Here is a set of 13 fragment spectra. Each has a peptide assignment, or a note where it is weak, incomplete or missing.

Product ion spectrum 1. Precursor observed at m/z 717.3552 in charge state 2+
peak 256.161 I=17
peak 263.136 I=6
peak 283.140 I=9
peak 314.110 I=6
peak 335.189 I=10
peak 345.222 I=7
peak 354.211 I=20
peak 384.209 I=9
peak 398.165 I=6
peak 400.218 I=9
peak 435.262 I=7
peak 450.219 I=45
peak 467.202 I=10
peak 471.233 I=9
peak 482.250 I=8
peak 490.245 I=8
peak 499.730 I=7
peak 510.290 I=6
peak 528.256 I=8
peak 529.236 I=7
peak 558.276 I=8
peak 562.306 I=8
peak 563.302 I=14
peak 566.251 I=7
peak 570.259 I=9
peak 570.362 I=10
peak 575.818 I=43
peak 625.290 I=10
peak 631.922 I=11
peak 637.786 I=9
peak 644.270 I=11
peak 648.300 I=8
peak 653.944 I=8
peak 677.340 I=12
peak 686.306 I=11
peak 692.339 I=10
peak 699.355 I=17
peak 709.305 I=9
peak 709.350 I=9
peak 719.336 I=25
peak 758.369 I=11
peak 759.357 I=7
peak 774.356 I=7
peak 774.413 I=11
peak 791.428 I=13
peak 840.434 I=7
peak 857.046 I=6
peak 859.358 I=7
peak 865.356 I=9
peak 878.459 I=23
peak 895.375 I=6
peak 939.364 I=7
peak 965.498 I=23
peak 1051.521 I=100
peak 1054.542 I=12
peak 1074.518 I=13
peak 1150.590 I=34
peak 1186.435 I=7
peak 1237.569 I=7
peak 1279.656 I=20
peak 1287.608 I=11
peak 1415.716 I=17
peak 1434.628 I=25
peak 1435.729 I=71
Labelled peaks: 335.189 is y3 +TSK; 450.219 is y4 +D; 563.302 is y5 +L; 677.340 is y6 +N; 1051.521 is y10; 1150.590 is y11 +V; 283.140 is b3 +GPQ; 625.290 is b7-H2O; 965.498 is b10-H2O
Suggested sequence: GPQVSSSLNLDTSK via the M+1 peak, 50%; GPQ[Deamidated]VSSSLNLDTSK, 25%; GPQVSSSLN[Deamidated]LDTSK, 10%; other, 15%

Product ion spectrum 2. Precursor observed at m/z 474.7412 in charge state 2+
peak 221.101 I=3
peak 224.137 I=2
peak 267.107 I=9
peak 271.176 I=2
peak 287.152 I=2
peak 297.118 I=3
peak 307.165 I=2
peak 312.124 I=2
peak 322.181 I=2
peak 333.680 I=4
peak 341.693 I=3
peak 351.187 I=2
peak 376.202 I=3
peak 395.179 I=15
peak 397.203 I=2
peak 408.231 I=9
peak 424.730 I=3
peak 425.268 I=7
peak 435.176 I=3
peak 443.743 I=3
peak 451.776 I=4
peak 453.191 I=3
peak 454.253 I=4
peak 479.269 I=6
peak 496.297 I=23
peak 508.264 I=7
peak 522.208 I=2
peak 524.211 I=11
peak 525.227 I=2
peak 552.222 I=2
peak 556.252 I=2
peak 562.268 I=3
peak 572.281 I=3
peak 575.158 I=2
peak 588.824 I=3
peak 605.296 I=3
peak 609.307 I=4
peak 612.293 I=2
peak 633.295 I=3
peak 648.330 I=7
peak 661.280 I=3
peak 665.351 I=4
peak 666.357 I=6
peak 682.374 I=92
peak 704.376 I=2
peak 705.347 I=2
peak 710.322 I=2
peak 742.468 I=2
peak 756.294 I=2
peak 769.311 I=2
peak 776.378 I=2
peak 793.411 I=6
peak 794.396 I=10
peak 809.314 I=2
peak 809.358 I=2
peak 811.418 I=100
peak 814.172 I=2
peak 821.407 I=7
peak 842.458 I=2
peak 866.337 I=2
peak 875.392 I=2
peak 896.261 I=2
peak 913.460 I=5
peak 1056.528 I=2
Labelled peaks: 425.268 is y3 +HLR; 496.297 is y4 +A; 682.374 is y5 +W; 341.693 is y5²⁺; 811.418 is y6 +E; 267.107 is b2 +HE; 453.191 is b3 +W; 661.280 is b5 +AH; 271.176 is y2-NH3; 408.231 is y3-NH3; 479.269 is y4-NH3; 665.351 is y5-NH3; 793.411 is y6-H2O; 794.396 is y6-NH3; 397.203 is y6-H2O²⁺; 435.176 is b3-H2O; 395.179 is int(WAH); 508.264 is int(WAHL)
Suggested sequence: HEWAHLR, 99%

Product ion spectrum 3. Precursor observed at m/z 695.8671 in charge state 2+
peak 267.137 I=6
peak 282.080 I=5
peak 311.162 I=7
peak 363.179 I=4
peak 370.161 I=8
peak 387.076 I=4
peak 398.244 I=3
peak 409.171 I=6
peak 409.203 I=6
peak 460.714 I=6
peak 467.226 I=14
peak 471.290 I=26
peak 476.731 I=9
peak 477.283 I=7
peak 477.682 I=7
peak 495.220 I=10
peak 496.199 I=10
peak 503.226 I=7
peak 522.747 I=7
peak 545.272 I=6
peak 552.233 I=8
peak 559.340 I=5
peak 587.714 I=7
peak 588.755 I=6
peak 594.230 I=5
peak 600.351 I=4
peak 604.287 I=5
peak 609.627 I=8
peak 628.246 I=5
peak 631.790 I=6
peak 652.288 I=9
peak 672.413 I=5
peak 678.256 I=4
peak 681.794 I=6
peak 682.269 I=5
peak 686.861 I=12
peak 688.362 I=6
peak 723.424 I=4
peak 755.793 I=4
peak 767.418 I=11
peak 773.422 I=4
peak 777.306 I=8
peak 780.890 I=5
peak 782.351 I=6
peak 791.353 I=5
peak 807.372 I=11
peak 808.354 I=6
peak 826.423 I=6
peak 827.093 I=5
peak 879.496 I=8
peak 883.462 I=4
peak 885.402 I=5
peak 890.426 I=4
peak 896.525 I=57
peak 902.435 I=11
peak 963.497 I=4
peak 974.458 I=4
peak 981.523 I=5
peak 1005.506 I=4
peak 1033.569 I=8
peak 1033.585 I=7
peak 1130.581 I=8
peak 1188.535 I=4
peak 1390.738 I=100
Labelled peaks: 471.290 is y4; 896.525 is y8; 1033.585 is y9 +H; 495.220 is b4; 807.372 is b7 +PQS; 1130.581 is b10 +LPL; 879.496 is y8-NH3; 902.435 is b8-H2O; 467.226 is a4; 686.861 is prec-H2O²⁺; 1390.738 is prec; 363.179 is int(HPQ)
Suggested sequence: EDLHPQSLPLNK, 75%; other, 25%

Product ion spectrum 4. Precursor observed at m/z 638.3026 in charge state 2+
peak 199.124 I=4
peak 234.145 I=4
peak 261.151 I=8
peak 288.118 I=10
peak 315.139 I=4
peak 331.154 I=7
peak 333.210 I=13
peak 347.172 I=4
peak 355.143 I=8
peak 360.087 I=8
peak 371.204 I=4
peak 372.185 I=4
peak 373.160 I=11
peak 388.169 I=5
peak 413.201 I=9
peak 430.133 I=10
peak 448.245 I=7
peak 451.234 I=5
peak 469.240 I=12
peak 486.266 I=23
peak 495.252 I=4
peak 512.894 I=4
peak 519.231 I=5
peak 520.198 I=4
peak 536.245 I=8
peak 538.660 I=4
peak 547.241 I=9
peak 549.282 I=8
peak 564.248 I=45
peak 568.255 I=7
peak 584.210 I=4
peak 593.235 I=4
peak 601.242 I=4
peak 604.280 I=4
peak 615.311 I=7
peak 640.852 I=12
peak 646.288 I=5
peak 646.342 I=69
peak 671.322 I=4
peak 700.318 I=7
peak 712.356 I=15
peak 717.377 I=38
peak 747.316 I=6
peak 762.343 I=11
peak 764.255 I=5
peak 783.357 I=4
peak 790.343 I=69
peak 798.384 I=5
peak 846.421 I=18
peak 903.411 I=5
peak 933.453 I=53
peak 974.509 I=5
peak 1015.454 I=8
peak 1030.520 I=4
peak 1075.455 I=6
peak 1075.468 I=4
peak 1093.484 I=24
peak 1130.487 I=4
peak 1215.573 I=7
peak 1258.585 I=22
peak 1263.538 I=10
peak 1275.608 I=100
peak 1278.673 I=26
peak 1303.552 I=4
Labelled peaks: 261.151 is y2 +NK; 486.266 is y4 +PQ; 615.311 is y5 +E; 712.356 is y6 +P; 564.248 is b5; 790.343 is b7 +PE; 1015.454 is b9 +PQ; 371.204 is y3-H2O; 372.185 is y3-NH3; 469.240 is y4-NH3; 762.343 is a7; 1275.608 is prec
Suggested sequence: M[Oxidation]AT[Dehydrated]VYPEPQNK, 85%; other, 15%

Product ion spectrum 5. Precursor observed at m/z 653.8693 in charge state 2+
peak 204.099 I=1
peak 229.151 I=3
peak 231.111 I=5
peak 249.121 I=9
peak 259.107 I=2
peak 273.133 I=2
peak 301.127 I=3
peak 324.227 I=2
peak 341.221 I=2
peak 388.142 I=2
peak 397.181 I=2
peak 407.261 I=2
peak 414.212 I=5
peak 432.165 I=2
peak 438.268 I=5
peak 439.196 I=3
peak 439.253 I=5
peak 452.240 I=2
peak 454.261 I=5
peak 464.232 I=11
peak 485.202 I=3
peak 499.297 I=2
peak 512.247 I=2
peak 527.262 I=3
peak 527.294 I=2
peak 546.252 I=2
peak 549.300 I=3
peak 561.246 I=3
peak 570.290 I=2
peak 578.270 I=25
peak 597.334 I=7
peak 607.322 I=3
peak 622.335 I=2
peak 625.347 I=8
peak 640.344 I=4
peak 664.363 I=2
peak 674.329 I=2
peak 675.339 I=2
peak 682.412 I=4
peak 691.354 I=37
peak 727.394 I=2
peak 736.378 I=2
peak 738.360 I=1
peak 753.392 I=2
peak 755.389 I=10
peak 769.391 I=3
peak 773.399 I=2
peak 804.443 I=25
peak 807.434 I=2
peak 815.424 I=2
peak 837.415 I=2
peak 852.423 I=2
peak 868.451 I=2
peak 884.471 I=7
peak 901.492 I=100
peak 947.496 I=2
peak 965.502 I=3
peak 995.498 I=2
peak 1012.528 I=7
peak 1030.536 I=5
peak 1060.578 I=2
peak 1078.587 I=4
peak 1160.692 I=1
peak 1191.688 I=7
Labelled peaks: 229.151 is y2 +PL; 682.412 is y6; 597.334 is y10²⁺; 439.253 is b4; 837.415 is b7 +WPD; 965.502 is b8 +K; 1078.587 is b9 +L; 324.227 is y3-H2O; 607.322 is b5-H2O; 947.496 is b8-H2O; 1060.578 is b9-H2O
Suggested sequence: LPVEWPDKLPL, 75%; other, 25%

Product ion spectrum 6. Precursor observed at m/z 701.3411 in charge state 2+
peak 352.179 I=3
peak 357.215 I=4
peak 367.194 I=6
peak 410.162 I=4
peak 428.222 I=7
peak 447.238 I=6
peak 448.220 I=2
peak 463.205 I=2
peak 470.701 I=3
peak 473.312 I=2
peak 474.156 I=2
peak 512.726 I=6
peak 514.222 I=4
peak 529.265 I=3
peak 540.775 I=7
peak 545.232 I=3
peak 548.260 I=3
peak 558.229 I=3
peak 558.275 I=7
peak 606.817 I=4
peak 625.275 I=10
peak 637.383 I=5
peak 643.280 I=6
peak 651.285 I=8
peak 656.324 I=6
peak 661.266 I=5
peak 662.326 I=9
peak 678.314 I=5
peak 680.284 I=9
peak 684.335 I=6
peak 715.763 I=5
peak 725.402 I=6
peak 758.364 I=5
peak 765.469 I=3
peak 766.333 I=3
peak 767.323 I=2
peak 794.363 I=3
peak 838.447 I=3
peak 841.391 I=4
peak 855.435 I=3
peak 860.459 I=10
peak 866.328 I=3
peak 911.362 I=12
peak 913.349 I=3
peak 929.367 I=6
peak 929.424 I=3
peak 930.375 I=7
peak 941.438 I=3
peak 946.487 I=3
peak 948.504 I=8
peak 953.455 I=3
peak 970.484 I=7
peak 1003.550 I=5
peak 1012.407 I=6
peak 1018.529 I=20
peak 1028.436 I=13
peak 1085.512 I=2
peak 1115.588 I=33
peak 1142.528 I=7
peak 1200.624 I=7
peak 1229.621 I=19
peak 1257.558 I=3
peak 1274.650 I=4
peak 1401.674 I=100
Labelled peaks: 473.312 is y4; 860.459 is y7 +HSY; 1018.529 is y9 +AS; 1115.588 is y10 +P; 1229.621 is y11 +N; 929.367 is b9; 1028.436 is b10 +V; 357.215 is y3-NH3; 661.266 is b7-H2O; 911.362 is b9-H2O; 1401.674 is prec; 643.280 is int(PASHSY); 930.375 is b9 13C
Suggested sequence: GDNPASHSYVLNK, 99%

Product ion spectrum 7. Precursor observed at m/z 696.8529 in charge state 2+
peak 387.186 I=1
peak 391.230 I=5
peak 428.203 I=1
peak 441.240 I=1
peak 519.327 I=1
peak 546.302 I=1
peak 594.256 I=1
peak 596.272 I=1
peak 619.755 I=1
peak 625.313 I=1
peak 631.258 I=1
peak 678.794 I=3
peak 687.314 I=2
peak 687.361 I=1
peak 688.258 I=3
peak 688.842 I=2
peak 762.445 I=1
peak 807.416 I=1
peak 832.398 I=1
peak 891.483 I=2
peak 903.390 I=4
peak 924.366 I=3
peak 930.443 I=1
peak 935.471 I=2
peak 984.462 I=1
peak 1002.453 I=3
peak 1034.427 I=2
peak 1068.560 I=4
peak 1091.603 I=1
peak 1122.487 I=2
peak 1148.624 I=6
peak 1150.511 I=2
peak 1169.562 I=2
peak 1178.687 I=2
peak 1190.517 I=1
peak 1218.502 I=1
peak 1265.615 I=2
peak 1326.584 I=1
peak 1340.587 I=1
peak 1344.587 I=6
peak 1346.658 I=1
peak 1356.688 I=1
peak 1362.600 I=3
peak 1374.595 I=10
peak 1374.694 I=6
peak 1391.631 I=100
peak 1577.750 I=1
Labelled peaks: 391.230 is y3 +PFK; 519.327 is y4 +K; 762.445 is y6 +DK; 891.483 is y7 +E; 1091.603 is y9 +LS; 546.302 is y9²⁺; 1148.624 is y10 +G; 631.258 is b6; 1002.453 is b9 +DKK; 984.462 is b9-H2O
Suggested sequence: EDGLSEDKKPFK, 90%

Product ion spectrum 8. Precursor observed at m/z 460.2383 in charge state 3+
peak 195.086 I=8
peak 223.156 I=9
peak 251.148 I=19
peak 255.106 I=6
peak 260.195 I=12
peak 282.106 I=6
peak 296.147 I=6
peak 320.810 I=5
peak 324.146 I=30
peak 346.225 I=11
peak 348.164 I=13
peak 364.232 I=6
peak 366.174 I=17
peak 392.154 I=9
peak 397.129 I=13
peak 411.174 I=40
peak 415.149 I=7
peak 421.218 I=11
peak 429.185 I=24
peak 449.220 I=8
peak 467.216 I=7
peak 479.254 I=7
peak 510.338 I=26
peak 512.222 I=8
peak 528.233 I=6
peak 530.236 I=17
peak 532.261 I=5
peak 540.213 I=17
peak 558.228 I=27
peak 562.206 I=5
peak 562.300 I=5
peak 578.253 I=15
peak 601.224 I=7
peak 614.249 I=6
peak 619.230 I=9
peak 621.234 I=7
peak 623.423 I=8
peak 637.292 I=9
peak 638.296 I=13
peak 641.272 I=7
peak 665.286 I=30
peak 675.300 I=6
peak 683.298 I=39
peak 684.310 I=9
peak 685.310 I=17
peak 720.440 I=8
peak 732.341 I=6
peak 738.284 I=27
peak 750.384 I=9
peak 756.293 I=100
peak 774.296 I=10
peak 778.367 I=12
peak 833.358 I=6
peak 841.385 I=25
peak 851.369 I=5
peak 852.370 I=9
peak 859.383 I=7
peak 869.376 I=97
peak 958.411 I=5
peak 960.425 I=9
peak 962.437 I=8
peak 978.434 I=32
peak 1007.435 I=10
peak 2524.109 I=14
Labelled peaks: 260.195 is y2 +LK; 510.338 is y4 +HI; 623.423 is y5 +I; 720.440 is y6 +D[Dehydrated]; 195.086 is b2 +HG; 429.185 is b4 +FS; 558.228 is b5 +E; 756.293 is b7 +TD[Dehydrated]; 869.376 is b8 +I; 324.146 is b3-H2O; 411.174 is b4-H2O; 540.213 is b5-H2O; 641.272 is b6-H2O; 738.284 is b7-H2O; 851.369 is b8-H2O; 530.236 is a5; 841.385 is a8; 223.156 is int(IH-CO); 251.148 is int(IH); 348.164 is int(D[Dehydrated]IH); 364.232 is int(IHI)
Suggested sequence: HGFSETD[Dehydrated]IHILK, 65%; HGFSET[Dehydrated]DIHILK, 20%
Same sequence; the site is what is uncertain.

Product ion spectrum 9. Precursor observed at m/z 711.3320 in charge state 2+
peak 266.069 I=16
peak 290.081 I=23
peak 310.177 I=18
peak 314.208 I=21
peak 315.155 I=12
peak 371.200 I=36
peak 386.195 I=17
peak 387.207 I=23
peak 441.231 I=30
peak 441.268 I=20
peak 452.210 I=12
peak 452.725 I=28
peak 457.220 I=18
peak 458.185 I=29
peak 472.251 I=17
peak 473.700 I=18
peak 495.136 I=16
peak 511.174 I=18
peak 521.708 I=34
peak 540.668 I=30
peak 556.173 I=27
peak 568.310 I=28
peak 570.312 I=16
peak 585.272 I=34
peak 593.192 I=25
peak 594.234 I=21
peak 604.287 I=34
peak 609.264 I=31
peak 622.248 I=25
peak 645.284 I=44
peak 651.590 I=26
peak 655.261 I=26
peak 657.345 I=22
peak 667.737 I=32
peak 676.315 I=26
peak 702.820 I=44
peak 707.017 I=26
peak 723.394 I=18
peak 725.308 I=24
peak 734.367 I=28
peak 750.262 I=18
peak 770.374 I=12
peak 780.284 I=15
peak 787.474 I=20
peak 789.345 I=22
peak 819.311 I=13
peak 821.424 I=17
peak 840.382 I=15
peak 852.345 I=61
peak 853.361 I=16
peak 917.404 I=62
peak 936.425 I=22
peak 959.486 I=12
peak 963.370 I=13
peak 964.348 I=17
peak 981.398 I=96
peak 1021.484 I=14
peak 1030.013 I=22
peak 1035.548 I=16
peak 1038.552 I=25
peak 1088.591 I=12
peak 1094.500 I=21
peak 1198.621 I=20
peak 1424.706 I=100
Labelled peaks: 609.264 is y5; 852.345 is y7 +N[Deamidated]Q; 981.398 is y8 +E; 1094.500 is y9 +L; 604.287 is y10²⁺ +I; 441.268 is b4; 570.312 is b5 +E; 963.370 is y8-H2O; 310.177 is b3-H2O; 702.820 is prec-NH3²⁺
Suggested sequence: VDILEN[Deamidated]QAM[Oxidation]DTR, 45%; VDILENQ[Deamidated]AM[Oxidation]DTR, 10%; other, 45%
Same sequence; the site is what is uncertain.

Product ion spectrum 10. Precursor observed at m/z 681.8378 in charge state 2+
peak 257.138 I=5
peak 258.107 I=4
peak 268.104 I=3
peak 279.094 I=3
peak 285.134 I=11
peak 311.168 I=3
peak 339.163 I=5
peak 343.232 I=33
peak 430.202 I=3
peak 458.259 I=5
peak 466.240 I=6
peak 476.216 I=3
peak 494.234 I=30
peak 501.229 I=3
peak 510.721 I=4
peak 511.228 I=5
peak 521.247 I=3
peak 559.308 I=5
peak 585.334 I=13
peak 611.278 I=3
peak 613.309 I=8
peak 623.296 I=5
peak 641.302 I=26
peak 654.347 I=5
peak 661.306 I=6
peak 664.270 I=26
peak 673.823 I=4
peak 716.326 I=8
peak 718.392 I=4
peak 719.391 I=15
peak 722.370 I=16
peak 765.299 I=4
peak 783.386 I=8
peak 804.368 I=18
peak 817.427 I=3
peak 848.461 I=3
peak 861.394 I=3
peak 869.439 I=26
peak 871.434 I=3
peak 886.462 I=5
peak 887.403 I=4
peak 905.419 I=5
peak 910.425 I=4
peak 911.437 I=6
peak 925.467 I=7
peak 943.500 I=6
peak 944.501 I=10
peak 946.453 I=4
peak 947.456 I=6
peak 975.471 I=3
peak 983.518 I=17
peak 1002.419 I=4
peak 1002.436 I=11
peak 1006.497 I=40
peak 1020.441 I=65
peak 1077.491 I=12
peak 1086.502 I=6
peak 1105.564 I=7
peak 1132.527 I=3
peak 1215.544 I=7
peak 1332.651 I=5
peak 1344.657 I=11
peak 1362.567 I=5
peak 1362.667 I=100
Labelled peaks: 343.232 is y3 +PVK; 458.259 is y4 +D; 559.308 is y5 +T; 722.370 is y6 +Y; 869.439 is y7 +F; 1006.497 is y8 +H; 1105.564 is y9 +V; 258.107 is b3 +[Delta:H(2)C(2)]-SGS; 494.234 is b5 +VH; 641.302 is b6 +F; 804.368 is b7 +Y; 905.419 is b8 +T; 1020.441 is b9 +D; 510.721 is b9²⁺; 339.163 is b4-H2O; 623.296 is b6-H2O; 887.403 is b8-H2O; 1002.436 is b9-H2O; 466.240 is a5; 613.309 is a6; 1362.667 is prec; 257.138 is int(HF-CO); 285.134 is int(HF)
Suggested sequence: [Delta:H(2)C(2)]-SGSVHFYTDPVK, 75%; other, 25%

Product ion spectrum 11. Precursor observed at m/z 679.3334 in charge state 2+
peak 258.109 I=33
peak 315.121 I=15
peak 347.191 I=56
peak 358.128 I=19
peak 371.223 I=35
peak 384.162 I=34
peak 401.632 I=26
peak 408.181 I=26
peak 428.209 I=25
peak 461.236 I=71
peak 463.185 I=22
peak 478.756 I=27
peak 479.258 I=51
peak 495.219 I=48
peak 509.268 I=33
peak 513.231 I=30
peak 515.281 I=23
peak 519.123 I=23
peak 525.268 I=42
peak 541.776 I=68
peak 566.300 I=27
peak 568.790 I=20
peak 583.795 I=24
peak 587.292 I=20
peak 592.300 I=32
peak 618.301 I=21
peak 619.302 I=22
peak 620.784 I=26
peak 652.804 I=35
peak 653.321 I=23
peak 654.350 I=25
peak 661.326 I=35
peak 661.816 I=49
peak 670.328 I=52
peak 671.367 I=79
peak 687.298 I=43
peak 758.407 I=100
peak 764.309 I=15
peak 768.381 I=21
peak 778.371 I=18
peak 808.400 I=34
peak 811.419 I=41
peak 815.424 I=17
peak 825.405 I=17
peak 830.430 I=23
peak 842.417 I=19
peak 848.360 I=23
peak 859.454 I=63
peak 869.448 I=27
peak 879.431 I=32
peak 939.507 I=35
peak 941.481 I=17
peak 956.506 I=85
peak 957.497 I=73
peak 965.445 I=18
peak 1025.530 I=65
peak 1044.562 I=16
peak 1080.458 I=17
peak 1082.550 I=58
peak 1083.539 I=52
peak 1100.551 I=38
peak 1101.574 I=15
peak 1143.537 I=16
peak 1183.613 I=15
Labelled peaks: 347.191 is y3 +AEK; 461.236 is y4 +N; 671.367 is y6 +PI; 758.407 is y7 +S; 859.454 is y8 +T; 956.506 is y9 +P; 478.756 is y9²⁺; 1025.530 is y10 +S[Dehydrated]; 1082.550 is y11 +G; 541.776 is y11²⁺; 1183.613 is y12 +T; 592.300 is y12²⁺; 687.298 is b8; 654.350 is y6-NH3; 842.417 is y8-NH3; 583.795 is y12-NH3²⁺; 258.109 is b3-H2O; 879.431 is b10-H2O; 670.328 is prec-H2O²⁺; 525.268 is int(PINAE)
Suggested sequence: SSTGS[Dehydrated]PTSPINAEK, 85%; other, 15%

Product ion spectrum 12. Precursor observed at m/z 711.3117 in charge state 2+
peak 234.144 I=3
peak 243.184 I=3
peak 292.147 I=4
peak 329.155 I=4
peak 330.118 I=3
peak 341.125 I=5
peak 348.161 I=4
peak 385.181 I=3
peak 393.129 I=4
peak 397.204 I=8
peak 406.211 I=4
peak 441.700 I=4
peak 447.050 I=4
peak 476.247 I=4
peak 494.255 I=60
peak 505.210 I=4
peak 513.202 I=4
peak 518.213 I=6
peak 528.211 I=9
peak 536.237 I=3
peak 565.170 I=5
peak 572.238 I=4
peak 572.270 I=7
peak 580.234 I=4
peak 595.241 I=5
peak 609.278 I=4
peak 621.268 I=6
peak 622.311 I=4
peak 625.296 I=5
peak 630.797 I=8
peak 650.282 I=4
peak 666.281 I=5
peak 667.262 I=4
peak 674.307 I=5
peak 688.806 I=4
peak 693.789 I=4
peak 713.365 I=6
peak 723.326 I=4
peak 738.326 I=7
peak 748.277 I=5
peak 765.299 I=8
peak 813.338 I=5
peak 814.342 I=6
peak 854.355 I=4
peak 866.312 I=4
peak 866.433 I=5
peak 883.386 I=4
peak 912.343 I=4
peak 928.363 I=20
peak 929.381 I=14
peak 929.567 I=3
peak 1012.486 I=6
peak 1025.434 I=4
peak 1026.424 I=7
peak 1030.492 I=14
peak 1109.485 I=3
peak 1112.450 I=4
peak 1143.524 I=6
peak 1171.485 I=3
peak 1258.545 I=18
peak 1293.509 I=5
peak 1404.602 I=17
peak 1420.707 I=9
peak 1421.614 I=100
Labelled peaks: 234.144 is y2 +SK; 397.204 is y3 +Y; 494.255 is y4 +P; 609.278 is y5 +D; 738.326 is y6 +E; 866.433 is y7 +K; 1143.524 is y9 +NY; 572.270 is y9²⁺; 1258.545 is y10 +N[Deamidated]; 813.338 is b6; 928.363 is b7 +D; 1025.434 is b8 +P; 513.202 is b8²⁺; 476.247 is y4-H2O; 621.268 is y10-NH3²⁺; 666.281 is b5-H2O; 667.262 is b5-NH3; 1421.614 is prec
Suggested sequence: YN[Deamidated]NYKEDPYSK, 99%

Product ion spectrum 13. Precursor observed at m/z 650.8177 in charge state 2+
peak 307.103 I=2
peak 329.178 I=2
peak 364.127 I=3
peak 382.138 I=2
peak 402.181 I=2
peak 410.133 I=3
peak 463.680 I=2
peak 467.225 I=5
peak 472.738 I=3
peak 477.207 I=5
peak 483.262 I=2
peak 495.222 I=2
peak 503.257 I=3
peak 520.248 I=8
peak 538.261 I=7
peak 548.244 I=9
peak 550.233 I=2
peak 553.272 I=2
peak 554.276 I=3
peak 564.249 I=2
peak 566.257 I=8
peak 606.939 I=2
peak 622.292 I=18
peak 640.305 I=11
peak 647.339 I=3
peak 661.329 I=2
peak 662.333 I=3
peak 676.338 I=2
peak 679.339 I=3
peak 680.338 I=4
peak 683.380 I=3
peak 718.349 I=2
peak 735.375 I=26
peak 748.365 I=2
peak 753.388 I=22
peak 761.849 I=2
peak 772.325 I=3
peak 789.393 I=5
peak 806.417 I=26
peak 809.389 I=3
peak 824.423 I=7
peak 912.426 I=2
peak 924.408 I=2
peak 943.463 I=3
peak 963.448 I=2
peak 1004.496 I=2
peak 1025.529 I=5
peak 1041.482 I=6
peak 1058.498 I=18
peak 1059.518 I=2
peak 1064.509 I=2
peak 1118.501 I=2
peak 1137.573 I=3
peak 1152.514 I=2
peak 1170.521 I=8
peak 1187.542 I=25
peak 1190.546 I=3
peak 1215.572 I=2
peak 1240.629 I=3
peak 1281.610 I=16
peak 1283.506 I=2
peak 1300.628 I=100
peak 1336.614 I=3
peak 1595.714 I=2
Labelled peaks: 553.272 is y4; 622.292 is y5 +S[Dehydrated]; 735.375 is y6 +I; 806.417 is y7 +A; 943.463 is y8 +H; 1058.498 is y9 +D; 1187.542 is y10 +E; 495.222 is b4; 566.257 is b5 +A; 679.339 is b6 +I; 748.365 is b7 +S[Dehydrated]; 718.349 is y6-NH3; 789.393 is y7-NH3; 1041.482 is y9-NH3; 1170.521 is y10-NH3; 477.207 is b4-H2O; 548.244 is b5-H2O; 661.329 is b6-H2O; 467.225 is a4; 538.261 is a5; 1300.628 is prec; 364.127 is int(EDH-H2O); 382.138 is int(EDH)
Suggested sequence: IEDHAIS[Dehydrated]YTNR, 85%; other, 15%

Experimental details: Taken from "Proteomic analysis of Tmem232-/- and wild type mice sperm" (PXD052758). Organism(s): Mus musculus. Digestion: trypsin. These spectra were measured on timsTOF Pro. Charge deconvolution was applied to those fragments whose charge was readable.